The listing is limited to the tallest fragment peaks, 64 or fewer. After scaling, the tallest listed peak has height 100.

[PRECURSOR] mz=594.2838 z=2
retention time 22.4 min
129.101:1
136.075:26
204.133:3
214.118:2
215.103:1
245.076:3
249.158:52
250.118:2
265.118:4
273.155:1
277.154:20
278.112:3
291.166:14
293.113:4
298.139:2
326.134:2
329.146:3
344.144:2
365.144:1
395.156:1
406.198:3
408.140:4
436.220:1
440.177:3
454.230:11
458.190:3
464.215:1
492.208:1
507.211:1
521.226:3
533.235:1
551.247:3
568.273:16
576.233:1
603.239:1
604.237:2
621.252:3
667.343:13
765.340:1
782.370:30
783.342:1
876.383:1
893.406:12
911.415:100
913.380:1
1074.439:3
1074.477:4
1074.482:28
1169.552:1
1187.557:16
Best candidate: IYEDVNYSGK 0.55; or LYEDVNYSGK 0.45
Neutral mass: 1186.553 Da
Annotated peaks, assuming the first: 911.415 y8; 249.158 a2; 782.370 y7; 136.075 imm(Y); 277.154 b2; 1187.557 parent; 568.273 y5; 291.166 y3; 667.343 y6; 893.406 y8-18; 454.230 y4; 408.140 int YED; 265.118 int YE-28; 293.113 int YE; 1074.477 y9; 406.198 b3; 329.146 int DVN; 458.190 int EDVN; 551.247 y5-17; 245.076 int ED; 204.133 y2; 278.112 int NY; 521.226 b4; 250.118 int NY-28; 344.144 int EDV; 326.134 int EDV-18; 214.118 int VN; 464.215 int VNYS; 129.101 y1-18; 492.208 int DVNY; 436.220 y4-18; 507.211 int YEDV; 765.340 y7-17; 273.155 y3-18; 215.103 int DV; 365.144 int NYS

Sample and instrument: Species sampled: Schistosoma haematobium. First in-depth proteomic characterisation of Schistosoma haematobium extracts that interact with the host: adult excretory/secretory products, adult tegument, egg excretory/secretory products and soluble egg antigens. Adult ES, tegument and egg ES were fractionated by OFFGEL electrophoresis into 24 fractions per replicate, while soluble egg antigen samples were digested in solution; numbers of replicates differ between extracts. Recorded for this sample: strain: Egyptian strain. Digested with trypsin. The data come from TripleTOF 5600.